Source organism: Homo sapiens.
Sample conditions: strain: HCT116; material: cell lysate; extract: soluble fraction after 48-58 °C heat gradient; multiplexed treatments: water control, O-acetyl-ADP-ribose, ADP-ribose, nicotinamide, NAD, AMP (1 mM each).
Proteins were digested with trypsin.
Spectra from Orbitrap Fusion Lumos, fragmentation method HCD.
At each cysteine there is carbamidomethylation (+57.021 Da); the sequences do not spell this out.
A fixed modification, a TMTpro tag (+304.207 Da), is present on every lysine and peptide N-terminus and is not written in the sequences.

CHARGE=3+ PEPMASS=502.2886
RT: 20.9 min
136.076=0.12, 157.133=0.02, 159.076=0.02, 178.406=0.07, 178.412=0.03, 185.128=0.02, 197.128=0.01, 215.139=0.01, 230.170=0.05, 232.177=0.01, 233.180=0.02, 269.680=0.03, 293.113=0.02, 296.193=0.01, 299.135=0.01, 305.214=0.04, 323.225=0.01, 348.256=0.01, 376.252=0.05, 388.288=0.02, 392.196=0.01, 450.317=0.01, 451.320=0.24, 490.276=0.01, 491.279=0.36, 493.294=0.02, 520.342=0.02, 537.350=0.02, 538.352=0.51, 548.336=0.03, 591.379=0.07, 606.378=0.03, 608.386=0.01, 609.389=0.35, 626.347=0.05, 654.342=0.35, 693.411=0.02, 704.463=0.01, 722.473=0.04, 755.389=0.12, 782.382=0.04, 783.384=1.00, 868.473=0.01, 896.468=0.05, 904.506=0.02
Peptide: ADYEIASK, confident
Calculated monoisotopic mass: 1503.8430 Da; Explained intensity: 89%; Bond coverage: 7 of 7; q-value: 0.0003; Precursor neutral mass: 1503.844 Da; Order not shown by the fragments: none
Interpreted peaks:
m/z 783.384: b4
m/z 538.352: y2
m/z 491.279: b2
m/z 609.389: y3
m/z 654.342: b3
m/z 451.320: y1
m/z 755.389: a4
m/z 136.076: imm. Y
m/z 591.379: y3-H2O
m/z 376.252: b1
m/z 896.468: b5
m/z 626.347: a3
m/z 305.214: cleaved tag
m/z 722.473: y4
m/z 269.680: y2++
m/z 157.133: internal IA-CO
m/z 520.342: y2-H2O
m/z 185.128: internal IA
m/z 159.076: internal AS
m/z 293.113: internal YE
m/z 296.193: y3-H2O++
m/z 868.473: a5
m/z 704.463: y4-H2O
m/z 348.256: a1